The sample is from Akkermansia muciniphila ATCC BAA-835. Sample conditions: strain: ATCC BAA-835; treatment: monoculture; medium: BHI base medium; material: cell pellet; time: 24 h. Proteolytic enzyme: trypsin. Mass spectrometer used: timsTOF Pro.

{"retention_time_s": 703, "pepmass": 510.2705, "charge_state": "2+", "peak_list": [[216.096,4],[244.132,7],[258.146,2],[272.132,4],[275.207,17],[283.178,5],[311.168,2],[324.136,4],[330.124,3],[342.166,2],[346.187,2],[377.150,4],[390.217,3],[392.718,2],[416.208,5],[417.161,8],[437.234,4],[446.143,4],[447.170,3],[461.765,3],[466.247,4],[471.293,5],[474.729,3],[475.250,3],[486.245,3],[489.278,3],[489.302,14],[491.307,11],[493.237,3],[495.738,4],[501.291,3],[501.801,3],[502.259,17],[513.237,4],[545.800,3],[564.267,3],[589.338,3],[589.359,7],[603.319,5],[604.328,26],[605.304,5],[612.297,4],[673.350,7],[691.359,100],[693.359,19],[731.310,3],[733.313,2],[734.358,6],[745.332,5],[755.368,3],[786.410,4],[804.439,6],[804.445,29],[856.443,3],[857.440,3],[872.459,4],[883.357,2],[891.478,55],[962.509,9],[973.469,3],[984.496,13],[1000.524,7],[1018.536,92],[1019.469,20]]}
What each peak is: 216.096: b3, 275.207: y2, 311.168: b4-H2O, 346.187: y6++, 416.208: b5, 417.161: internal-SDVD, 437.234: y8-H2O++, 471.293: y4-H2O, 489.302: y4, 604.328: y5, 612.297: b7-H2O, 673.350: y6-H2O, 691.359: y6, 745.332: b8, 804.445: y7, 891.478: y8, 962.509: y9
What it could be: {"GASLSDVDKK": "confident, 99%"}
Modified residues: none | Molecular formula: C42H74N12O17 | Theoretical neutral mass: 1018.5295 Da | Mass error: -3.0 ppm | Share of listed intensity explained: 48% | Bonds covered: 7 of 9 | Protein: non-specific protein-tyrosine kinase (Amuc_2078, B2UPB6) | Location: 288-297 | Species: Akkermansia muciniphila